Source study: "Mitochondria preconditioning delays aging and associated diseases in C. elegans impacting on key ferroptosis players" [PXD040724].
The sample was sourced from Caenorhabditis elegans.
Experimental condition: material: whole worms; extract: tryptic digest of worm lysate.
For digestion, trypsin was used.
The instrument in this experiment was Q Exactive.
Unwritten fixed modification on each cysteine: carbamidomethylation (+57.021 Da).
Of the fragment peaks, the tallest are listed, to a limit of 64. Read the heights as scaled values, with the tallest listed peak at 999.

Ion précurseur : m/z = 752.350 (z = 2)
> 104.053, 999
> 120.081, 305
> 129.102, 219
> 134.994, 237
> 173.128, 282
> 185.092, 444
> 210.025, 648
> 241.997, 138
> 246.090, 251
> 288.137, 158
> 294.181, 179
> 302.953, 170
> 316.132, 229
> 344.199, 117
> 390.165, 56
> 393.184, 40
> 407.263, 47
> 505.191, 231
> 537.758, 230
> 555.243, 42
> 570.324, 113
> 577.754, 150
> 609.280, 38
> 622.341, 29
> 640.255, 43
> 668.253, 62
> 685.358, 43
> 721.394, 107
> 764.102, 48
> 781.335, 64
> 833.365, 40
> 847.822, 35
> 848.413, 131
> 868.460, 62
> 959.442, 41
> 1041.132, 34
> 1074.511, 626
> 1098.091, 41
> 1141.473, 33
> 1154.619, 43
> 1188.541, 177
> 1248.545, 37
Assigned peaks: 294.181 -> y2, 407.263 -> y3, 570.324 -> y4, 685.358 -> y5, 848.413 -> y6, 1074.511 -> y8, 537.758 -> y8^2+, 1188.541 -> y9, 185.092 -> b2, 316.132 -> b3, 129.102 -> y1-H2O, 959.442 -> y7-H2O, 288.137 -> a3, 246.090 -> internal MN, 390.165 -> internal PEY, 505.191 -> internal PEYD, 555.243 -> internal YDYL, 668.253 -> internal PEYDY, 781.335 -> internal PEYDYL, 104.053 -> Imm-M, 120.081 -> Imm-F
Likeliest peptide: [Acetyl]-AAMNPEYDYLFK
Conf.: 90%
Next best: none in contention
Mods: acetylation on the N-terminus
Intensity explained: 66%
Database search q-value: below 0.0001
Measured neutral mass: 1502.685 Da
Residues whose order the peaks leave open: A1-A2, P5-E6, F11-K12